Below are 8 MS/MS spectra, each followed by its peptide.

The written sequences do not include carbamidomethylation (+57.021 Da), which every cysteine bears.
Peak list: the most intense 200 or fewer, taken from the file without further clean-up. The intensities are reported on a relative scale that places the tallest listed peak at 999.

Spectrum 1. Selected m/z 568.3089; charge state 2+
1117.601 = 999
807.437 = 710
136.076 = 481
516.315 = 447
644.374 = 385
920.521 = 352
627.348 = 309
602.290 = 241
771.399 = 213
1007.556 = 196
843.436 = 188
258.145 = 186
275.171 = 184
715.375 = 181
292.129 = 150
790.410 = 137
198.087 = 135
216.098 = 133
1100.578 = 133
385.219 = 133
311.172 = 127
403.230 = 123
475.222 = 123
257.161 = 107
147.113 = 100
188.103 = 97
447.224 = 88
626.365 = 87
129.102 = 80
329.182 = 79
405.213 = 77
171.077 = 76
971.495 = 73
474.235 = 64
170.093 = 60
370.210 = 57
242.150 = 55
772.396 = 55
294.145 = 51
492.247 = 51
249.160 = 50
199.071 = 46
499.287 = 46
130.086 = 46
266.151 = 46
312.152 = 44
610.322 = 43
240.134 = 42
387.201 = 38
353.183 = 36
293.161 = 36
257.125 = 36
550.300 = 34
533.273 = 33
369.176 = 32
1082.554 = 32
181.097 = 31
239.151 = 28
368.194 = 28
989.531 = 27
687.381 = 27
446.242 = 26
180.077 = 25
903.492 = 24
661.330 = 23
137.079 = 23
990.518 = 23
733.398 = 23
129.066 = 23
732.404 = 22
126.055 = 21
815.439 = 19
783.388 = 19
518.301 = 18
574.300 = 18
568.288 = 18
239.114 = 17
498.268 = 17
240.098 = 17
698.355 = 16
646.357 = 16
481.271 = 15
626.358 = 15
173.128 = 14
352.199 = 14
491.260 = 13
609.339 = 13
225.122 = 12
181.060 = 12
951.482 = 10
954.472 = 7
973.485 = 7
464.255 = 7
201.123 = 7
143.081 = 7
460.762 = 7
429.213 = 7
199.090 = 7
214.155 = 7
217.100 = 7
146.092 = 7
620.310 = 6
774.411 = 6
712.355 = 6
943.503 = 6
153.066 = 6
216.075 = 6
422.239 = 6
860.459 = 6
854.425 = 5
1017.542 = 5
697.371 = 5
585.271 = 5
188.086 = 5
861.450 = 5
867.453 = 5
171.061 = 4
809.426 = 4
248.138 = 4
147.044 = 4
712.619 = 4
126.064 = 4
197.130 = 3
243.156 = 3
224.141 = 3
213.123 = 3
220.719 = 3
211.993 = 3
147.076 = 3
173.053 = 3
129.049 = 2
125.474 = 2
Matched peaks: 147.113 y1 +K | 275.171 y2 +Q | 403.230 y3 +Q | 516.315 y4 +L | 644.374 y5 +Q | 807.437 y6 +Y | 920.521 y7 +L | 460.762 y7++ | 1007.556 y8 +S | 216.098 b2 +QS | 329.182 b3 +L | 492.247 b4 +Y | 620.310 b5 +Q | 861.450 b7 +LQ | 129.102 y1-H2O | 130.086 y1-NH3 | 257.161 y2-H2O | 258.145 y2-NH3 | 385.219 y3-H2O | 499.287 y4-NH3 | 627.348 y5-NH3 | 790.410 y6-NH3 | 903.492 y7-NH3 | 990.518 y8-NH3 | 198.087 b2-H2O | 199.071 b2-NH3 | 311.172 b3-H2O | 474.235 b4-H2O | 475.222 b4-NH3 | 602.290 b5-H2O | 715.375 b6-H2O | 843.436 b7-H2O | 971.495 b8-H2O | 188.103 a2 | 464.255 a4 | 173.128 int SL-CO | 201.123 int SL | 214.155 int QL-CO | 242.150 int QL | 257.125 int QQ | 292.129 int YQ | 370.210 int QLQ | 405.213 int LYQ | 498.268 int QLQQ | 518.301 int LYQL | 533.273 int YQLQ | 136.076 Y immonium | 137.079 Y immonium iso1 | 199.090 b2-H2O iso1 | 217.100 b2 iso1 | 243.156 int QL iso1
Call: QSLYQLQQK, probability 99%
Modified residues: none; Chemical formula: C50H82N14O16; Precursor neutral mass: 1134.603 Da

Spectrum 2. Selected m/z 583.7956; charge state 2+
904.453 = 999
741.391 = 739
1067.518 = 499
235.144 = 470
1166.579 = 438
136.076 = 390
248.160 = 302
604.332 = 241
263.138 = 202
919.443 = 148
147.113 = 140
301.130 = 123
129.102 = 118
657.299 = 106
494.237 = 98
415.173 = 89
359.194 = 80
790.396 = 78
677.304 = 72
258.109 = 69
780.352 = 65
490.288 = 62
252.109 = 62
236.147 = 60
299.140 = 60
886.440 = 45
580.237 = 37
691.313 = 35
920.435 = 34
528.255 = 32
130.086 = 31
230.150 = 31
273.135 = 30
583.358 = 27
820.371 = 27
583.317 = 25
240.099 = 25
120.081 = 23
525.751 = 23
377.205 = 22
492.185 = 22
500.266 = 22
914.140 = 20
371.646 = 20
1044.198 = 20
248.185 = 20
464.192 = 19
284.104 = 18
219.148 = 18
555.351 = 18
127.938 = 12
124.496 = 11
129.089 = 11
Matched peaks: 147.113 y1 +K | 248.160 y2 +T | 377.205 y3 +E | 490.288 y4 +I | 604.332 y5 +N | 741.391 y6 +H | 904.453 y7 +Y | 1067.518 y8 +Y | 263.138 b2 +VY | 677.304 b5 +YHN | 790.396 b6 +I | 919.443 b7 +E | 129.102 y1-H2O | 130.086 y1-NH3 | 230.150 y2-H2O | 359.194 y3-H2O | 886.440 y7-H2O | 525.751 y8-NH3++ | 235.144 a2 | 1166.579 p | 252.109 int HN | 273.135 int YH-CO | 301.130 int YH | 415.173 int YHN | 464.192 int YYH | 494.237 int HNIE | 528.255 int YHNI | 136.076 Y immonium | 236.147 a2 iso1
Call: VYYHNIETK, probability 99%
Modified residues: none; Chemical formula: C54H79N13O16; Precursor neutral mass: 1165.577 Da

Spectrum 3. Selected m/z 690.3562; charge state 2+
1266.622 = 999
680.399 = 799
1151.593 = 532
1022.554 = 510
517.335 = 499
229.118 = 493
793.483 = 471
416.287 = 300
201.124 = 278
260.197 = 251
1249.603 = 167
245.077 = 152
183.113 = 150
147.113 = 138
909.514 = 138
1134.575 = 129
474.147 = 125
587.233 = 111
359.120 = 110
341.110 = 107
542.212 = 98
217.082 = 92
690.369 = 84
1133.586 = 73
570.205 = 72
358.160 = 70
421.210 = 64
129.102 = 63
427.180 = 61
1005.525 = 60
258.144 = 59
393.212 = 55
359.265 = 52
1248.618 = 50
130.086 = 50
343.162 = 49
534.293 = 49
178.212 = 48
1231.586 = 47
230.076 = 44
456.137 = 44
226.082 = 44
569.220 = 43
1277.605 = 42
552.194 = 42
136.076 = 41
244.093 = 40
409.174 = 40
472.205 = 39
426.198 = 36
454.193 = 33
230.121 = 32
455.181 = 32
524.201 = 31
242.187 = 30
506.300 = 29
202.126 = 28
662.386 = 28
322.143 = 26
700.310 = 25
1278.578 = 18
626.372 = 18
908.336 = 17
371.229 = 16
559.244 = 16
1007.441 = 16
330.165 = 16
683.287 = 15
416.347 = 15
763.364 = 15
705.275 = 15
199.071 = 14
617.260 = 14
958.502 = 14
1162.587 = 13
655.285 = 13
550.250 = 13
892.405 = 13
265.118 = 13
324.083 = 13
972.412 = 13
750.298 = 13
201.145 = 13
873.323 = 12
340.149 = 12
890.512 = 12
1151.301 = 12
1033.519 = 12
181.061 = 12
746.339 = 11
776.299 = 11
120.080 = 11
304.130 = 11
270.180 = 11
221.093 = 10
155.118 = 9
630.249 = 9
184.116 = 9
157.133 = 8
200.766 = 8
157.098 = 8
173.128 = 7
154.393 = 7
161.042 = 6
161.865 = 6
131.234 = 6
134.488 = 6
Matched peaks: 147.113 y1 +K | 260.197 y2 +L | 359.265 y3 +V | 416.287 y4 +G | 517.335 y5 +T | 680.399 y6 +Y | 793.483 y7 +L | 1022.554 y9 +ND | 1151.593 y10 +E | 1266.622 y11 +D | 229.118 b2 +ID | 358.160 b3 +E | 472.205 b4 +N | 587.233 b5 +D | 700.310 b6 +L | 129.102 y1-H2O | 130.086 y1-NH3 | 242.187 y2-H2O | 662.386 y6-H2O | 1005.525 y9-NH3 | 1133.586 y10-H2O | 1134.575 y10-NH3 | 1248.618 y11-H2O | 1249.603 y11-NH3 | 340.149 b3-H2O | 454.193 b4-H2O | 455.181 b4-NH3 | 569.220 b5-H2O | 570.205 b5-NH3 | 683.287 b6-NH3 | 201.124 a2 | 330.165 a3 | 157.098 int GV | 217.082 int DE-CO | 226.082 int EN-H2O | 230.076 int ND | 244.093 int EN | 245.077 int DE | 258.144 int TGV | 265.118 int YT | 270.180 int GVL | 341.110 int DEN-H2O | 343.162 int NDL | 359.120 int DEN | 371.229 int TGVL | 421.210 int YTGV | 474.147 int DEND | 136.076 Y immonium | 202.126 a2 iso1 | 230.121 b2 iso1
Call: IDENDLYTGVLK, probability 99%
Modified residues: none; Chemical formula: C61H98N14O22; Organism: Trichoplusia ni; Precursor neutral mass: 1378.698 Da

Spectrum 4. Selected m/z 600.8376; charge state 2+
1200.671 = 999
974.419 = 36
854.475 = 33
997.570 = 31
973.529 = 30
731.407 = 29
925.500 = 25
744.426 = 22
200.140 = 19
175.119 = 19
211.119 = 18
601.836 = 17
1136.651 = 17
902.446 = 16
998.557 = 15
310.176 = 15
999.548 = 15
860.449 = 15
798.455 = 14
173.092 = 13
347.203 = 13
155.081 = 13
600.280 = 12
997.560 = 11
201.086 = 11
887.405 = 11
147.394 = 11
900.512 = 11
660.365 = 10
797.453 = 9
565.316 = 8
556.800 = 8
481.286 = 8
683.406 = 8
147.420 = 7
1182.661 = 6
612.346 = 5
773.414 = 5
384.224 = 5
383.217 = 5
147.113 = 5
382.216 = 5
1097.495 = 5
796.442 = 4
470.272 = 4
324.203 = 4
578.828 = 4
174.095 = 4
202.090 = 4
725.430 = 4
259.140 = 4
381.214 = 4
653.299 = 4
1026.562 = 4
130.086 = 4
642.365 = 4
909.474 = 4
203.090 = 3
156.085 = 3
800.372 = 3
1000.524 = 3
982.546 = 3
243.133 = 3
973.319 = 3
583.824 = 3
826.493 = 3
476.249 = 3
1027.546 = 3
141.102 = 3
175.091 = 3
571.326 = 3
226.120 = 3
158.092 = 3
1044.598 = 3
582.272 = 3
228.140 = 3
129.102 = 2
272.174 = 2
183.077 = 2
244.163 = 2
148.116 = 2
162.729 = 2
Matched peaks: 175.119 y1 +R | 347.203 y3 +AT | 476.249 y4 +E | 660.365 y6 +AL | 731.407 y7 +A | 860.449 y8 +E | 973.529 y9 +L | 565.316 y10++ +R | 470.272 b4 | 612.346 b6 +AA | 725.430 b7 +L | 854.475 b8 +E | 925.500 b9 +A | 1026.562 b10 +T | 158.092 y1-NH3 | 259.140 y2-NH3 | 571.326 y5-H2O | 642.365 y6-H2O | 556.800 y10-NH3++ | 211.119 b2-NH3 | 324.203 b3-NH3 | 998.557 a10 | 1200.671 p
Call: ARLEAALEATR, probability 90%
Modified residues: none; Chemical formula: C50H89N17O17; Organism: Trichoplusia ni; Precursor neutral mass: 1199.661 Da

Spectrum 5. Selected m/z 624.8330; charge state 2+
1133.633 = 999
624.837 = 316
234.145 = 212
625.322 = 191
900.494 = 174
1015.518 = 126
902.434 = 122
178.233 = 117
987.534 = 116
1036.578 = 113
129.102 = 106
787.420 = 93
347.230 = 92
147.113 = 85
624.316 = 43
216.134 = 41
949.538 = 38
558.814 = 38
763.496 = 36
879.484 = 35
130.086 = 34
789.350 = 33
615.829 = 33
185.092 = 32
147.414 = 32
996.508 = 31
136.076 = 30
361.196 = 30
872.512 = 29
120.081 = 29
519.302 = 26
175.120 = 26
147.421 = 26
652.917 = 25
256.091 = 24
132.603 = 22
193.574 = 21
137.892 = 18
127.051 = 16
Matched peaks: 147.113 y1 +K | 234.145 y2 +S | 347.230 y3 +L | 949.538 y8 | 1036.578 y9 +S | 1133.633 y10 +P | 789.350 b7 | 902.434 b8 +I | 1015.518 b9 +L | 129.102 y1-H2O | 130.086 y1-NH3 | 216.134 y2-H2O | 185.092 a2 | 615.829 p-H2O++ | 624.837 p++ | 120.081 F immonium
Call: DPSADRFILSK, probability 99%
Modified residues: none; Chemical formula: C55H89N15O18; Organism: Trichoplusia ni; Precursor neutral mass: 1247.651 Da

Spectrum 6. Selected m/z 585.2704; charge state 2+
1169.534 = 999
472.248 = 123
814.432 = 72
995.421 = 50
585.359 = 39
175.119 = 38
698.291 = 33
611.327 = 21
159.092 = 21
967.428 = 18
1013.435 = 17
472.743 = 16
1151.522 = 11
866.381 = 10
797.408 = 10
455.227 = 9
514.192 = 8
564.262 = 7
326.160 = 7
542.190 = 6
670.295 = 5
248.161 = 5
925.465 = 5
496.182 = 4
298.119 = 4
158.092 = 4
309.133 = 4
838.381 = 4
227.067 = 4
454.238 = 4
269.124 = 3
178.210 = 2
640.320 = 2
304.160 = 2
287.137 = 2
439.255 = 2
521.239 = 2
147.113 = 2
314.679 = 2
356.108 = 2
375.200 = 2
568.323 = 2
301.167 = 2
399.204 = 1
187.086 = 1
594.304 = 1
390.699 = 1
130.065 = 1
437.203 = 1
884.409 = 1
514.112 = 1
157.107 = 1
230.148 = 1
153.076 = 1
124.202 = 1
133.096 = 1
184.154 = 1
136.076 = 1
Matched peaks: 175.119 y1 +R | 304.160 y2 +E | 375.200 y3 +A | 472.248 y4 +P | 314.679 y5++ +R | 814.432 y6 +W | 227.067 b2 +[-17.0265]-QD | 356.108 b3 +E | 542.190 b4 +W | 698.291 b5 +R | 866.381 b7 +PA | 995.421 b8 +E | 157.107 y1-H2O | 158.092 y1-NH3 | 287.137 y2-NH3 | 454.238 y4-H2O | 455.227 y4-NH3 | 611.327 y5-NH3 | 797.408 y6-NH3 | 399.204 y6-NH3++ | 925.465 y7-H2O | 521.239 y8-NH3++ | 514.192 a4 | 670.295 a5 | 838.381 a7 | 967.428 a8 | 1169.534 p | 159.092 W immonium
Call: [-17.0265]-QDEWRPAER, probability 90%
Modified residues: cyclisation to pyroglutamate on the N-terminus; Chemical formula: C50H72N16O17; Precursor neutral mass: 1168.526 Da

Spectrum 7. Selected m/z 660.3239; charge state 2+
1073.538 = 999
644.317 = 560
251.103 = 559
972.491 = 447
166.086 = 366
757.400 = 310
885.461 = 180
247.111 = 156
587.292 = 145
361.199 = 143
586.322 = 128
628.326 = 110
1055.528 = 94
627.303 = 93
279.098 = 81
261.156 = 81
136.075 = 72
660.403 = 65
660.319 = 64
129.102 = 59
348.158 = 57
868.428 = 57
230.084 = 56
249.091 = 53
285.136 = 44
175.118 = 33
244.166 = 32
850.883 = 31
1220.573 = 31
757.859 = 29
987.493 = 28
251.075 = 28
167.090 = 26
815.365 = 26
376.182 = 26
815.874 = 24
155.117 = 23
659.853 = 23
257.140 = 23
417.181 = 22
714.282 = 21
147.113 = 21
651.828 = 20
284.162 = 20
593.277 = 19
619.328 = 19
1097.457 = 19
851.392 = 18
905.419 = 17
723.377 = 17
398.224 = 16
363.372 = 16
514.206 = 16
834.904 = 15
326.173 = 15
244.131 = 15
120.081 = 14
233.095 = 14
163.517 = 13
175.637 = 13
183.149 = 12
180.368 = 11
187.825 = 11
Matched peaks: 175.118 y1 +R | 361.199 y2 +W | 587.292 y4 +PE | 644.317 y5 +G | 757.400 y6 +L | 885.461 y7 +Q | 972.491 y8 +S | 1073.538 y9 +T | 1220.573 y10 +M[+15.9949] | 247.111 b2 +VM[+15.9949] | 348.158 b3 +T | 868.428 y7-NH3 | 1055.528 y9-H2O | 284.162 b3-CH4SO | 417.181 b4-H2O | 628.326 p-CH4SO++ | 249.091 int M[+15.9949]T
Call: VM[+15.9949]TSQLGPEWR, probability 99%
Modified residues: oxidation on M2; Chemical formula: C57H90N16O18S; Organism: Trichoplusia ni; Precursor neutral mass: 1318.633 Da

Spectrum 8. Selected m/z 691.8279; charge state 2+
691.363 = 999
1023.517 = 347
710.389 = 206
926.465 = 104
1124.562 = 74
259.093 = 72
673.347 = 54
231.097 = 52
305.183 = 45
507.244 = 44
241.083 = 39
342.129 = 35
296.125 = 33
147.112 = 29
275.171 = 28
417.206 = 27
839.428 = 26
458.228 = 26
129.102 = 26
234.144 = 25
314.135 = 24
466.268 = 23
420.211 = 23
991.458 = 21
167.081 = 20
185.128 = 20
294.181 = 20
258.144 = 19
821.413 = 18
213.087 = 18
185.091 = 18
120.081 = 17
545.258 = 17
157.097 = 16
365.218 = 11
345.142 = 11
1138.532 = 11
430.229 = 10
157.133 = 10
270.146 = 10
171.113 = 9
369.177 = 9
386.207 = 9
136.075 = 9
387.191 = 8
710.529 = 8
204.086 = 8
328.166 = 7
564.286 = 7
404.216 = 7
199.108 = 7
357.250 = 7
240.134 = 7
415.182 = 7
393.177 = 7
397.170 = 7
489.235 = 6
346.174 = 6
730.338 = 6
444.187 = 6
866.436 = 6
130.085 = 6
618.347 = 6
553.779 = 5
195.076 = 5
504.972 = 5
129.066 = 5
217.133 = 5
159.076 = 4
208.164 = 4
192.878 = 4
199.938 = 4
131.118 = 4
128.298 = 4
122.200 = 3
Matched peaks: 147.112 y1 +K | 294.181 y2 +F | 365.218 y3 +A | 466.268 y4 +T | 710.389 y6 +PF | 839.428 y7 +E | 420.211 y7++ | 926.465 y8 +S | 1023.517 y9 +P | 1124.562 y10 +T | 259.093 b2 +EE | 129.102 y1-H2O | 130.085 y1-NH3 | 821.413 y7-H2O | 553.779 y10-H2O++ | 241.083 b2-H2O | 342.129 b3-H2O | 231.097 a2 | 157.097 int PS-CO | 167.081 int PS-H2O | 171.113 int TP-CO | 185.091 int PS | 199.108 int TP | 296.125 int PSE-H2O | 314.135 int PSE | 328.166 int PFT-H2O | 346.174 int PFT | 415.182 int ETPS | 564.286 int PFTAF | 120.081 F immonium
Call: EETPSEPFTAFK, probability 99%
Modified residues: none; Chemical formula: C63H91N13O22; Precursor neutral mass: 1381.641 Da

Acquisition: Species listed for the study: Spodoptera frugiperda and Trichoplusia ni. Digestion: trypsin. Charge deconvolution was applied to those fragments whose charge was readable.